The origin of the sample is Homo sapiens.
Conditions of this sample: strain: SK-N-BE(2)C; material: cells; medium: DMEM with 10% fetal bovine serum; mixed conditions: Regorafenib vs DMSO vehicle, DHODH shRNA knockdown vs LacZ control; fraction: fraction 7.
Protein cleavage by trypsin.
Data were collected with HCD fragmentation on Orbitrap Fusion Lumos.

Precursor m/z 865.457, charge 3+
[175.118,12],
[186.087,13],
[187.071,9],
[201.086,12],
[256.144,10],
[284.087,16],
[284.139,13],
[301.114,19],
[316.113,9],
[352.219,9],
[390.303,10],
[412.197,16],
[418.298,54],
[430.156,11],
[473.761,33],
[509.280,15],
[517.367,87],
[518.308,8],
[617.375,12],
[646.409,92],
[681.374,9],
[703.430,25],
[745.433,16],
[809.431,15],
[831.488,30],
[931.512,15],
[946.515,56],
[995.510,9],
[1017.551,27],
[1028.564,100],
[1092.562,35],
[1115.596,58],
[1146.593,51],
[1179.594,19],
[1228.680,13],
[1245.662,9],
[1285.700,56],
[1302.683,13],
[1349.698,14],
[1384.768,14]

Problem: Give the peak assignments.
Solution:
y(1): 175.118
int GQ: 186.087
int EG: 187.071
int AE: 201.086
int PW-CO: 256.144
int PW: 284.139
int GQD: 301.114
int DAE: 316.113
a(1): 390.303
int PWQ: 412.197
b(1): 418.298
int EGQD: 430.156
b(2): 517.367
y(4)-CH4SO: 518.308
y(5)-CH4SO: 617.375
b(3): 646.409
y(5): 681.374
b(4): 703.430
y(6)-CH4SO: 745.433
y(6): 809.431
b(5): 831.488
y(7)-CH4SO: 931.512
b(6): 946.515
y(7): 995.510
b(7): 1017.551
y(8)-CH4SO: 1028.564
y(8): 1092.562
y(9)-CH4SO: 1115.596
b(8): 1146.593
y(9): 1179.594
y(10)-CH4SO: 1228.680
b(9): 1245.662
y(11)-CH4SO: 1285.700
b(10): 1302.683
y(11): 1349.698
y(12)-CH4SO: 1384.768

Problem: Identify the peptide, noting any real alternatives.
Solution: [TMTpro]-IVEGQDAEVGLSPWQVM[Oxidation]LFR
Confidence: very high